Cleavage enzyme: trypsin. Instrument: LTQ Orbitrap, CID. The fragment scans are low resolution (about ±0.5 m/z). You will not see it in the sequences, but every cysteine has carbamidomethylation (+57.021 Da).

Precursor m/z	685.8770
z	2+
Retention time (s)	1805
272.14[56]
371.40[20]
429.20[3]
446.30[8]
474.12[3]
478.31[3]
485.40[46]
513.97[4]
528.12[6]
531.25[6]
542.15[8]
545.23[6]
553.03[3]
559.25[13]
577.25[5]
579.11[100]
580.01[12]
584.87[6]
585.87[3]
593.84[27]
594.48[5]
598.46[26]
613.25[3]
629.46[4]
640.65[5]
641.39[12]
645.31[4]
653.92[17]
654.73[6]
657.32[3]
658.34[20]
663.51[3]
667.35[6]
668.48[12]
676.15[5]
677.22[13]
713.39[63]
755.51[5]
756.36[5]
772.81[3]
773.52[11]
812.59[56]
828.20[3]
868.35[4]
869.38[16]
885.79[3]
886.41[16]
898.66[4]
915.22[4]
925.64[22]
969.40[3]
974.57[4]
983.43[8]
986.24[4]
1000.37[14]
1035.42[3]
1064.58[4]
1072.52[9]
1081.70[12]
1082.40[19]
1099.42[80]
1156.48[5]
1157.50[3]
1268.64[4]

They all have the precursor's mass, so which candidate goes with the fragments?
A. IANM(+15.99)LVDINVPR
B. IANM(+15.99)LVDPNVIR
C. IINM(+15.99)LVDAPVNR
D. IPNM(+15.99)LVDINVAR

IANM(+15.99)LVDINVPR, option A.

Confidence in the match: confident, 99%
What each peak is:
mz,ion
272.14,y2
371.40,y3
429.20,b4-NH3
446.30,b4
485.40,y4
531.25,a5
542.15,b5-NH3
559.25,b5
593.84,y10(2+)
598.46,y5
629.46,y11(2+)
641.39,b6-NH3
658.34,b6
677.22,prec-H2O(2+)
713.39,y6
755.51,b7-H2O
773.52,b7
812.59,y7
868.35,b8-H2O
869.38,b8-NH3
886.41,b8
925.64,y8
983.43,b9-NH3
1000.37,b9
1072.52,y9
1081.70,b10-H2O
1099.42,b10